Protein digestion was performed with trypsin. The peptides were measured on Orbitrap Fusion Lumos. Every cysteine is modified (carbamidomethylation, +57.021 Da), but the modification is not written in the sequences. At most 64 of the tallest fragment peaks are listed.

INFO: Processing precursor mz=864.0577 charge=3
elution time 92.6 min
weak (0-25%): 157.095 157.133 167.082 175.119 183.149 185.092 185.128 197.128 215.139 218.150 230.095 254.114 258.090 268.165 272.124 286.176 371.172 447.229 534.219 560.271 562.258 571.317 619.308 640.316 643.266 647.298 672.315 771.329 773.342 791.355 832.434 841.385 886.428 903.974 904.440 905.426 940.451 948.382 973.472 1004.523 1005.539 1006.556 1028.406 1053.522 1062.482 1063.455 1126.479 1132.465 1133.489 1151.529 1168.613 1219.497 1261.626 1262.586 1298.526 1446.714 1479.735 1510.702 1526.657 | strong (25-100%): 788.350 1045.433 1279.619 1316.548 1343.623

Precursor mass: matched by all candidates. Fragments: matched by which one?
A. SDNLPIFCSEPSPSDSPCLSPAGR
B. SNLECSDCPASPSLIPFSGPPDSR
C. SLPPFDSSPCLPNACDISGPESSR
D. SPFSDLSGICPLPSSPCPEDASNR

Answer: D
Number of matched b and y ions: 1 for A, 1 for B, 1 for C and 14 for D.

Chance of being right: 98%
Marked peaks:
1316.548,y12
1045.433,y9
788.350,y7
447.229,y4
791.355,b8
1219.497,y11
904.440,b9
773.342,b8-H2O
562.258,y5
948.382,y8
258.090,int CP
647.298,b6
254.114,int PSS-H2O
1132.465,y10
534.219,b5
185.092,b2
175.119,y1
167.082,b2-H2O
619.308,a6
886.428,b9-H2O
1028.406,y9-NH3
371.172,int ICP
771.329,y7-NH3
560.271,int PFSDL
230.095,int CP-CO
157.095,a2
272.124,int PSS